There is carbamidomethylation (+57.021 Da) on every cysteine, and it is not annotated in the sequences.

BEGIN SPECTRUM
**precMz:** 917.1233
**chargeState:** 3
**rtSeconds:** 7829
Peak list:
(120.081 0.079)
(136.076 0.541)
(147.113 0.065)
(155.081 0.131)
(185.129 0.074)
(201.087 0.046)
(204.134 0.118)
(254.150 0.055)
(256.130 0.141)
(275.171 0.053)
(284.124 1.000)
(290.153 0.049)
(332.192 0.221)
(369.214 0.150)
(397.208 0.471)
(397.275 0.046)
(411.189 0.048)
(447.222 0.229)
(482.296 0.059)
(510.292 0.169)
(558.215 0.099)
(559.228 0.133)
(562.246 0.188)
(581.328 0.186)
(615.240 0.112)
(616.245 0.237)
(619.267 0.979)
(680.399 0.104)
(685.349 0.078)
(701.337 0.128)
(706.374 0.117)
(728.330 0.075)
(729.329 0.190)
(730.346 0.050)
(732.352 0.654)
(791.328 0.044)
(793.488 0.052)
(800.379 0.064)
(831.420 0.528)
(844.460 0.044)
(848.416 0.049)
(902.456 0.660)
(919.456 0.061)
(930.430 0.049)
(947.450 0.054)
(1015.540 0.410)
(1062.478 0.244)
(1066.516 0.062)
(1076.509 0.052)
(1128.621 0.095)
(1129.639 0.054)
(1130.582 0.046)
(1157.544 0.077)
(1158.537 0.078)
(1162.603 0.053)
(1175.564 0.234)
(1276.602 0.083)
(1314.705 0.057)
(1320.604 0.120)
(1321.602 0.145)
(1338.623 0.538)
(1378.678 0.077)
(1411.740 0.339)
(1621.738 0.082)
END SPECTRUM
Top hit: VTALDNADFDLYPGEILAVIGDN[+0.9840]GAGK
Estimated probability: 99%
Chemical formula: C122H189N29O43
Monoisotopic mass: 2748.3494 Da
Precursor error: -0.5 ppm
Explained intensity: 80%
Backbone bonds with an ion: 18 of 26
Precursor neutral mass: 2748.348 Da
Stretches of unproven order: V1-A7, P13-E15
Ions assigned: y(1) (147.113); y(2) (204.134); y(3) (275.171); y(4) (332.192); y(5) (447.222); y(6) (562.246); y(7) (619.267); y(8) (732.352); y(9) (831.420); y(10) (902.456); y(11) (1015.540); y(12) (1128.621); y(15) (1411.740); y(15) 2+ (706.374); b(7) (685.349); b(8) (800.379); b(9) (947.450); b(10) (1062.478); b(11) (1175.564); b(12) (1338.623); b(15) (1621.738); b(3)-H2O (254.150); b(9)-NH3 (930.430); b(11)-H2O (1157.544); b(11)-NH3 (1158.537); b(12)-H2O (1320.604); b(12)-NH3 (1321.602); a(9) (919.456); internal-PG (155.081); internal-AL (185.129); internal-PGE (284.124); internal-PGEI (397.208); internal-PGEIL (510.292); internal-PGEILA (581.328); Imm-F (120.081); Imm-Y (136.076)

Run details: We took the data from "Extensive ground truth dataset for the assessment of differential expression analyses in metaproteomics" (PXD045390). Protein digestion was performed with trypsin. MS/MS on Orbitrap Exploris 480, fragmentation by HCD.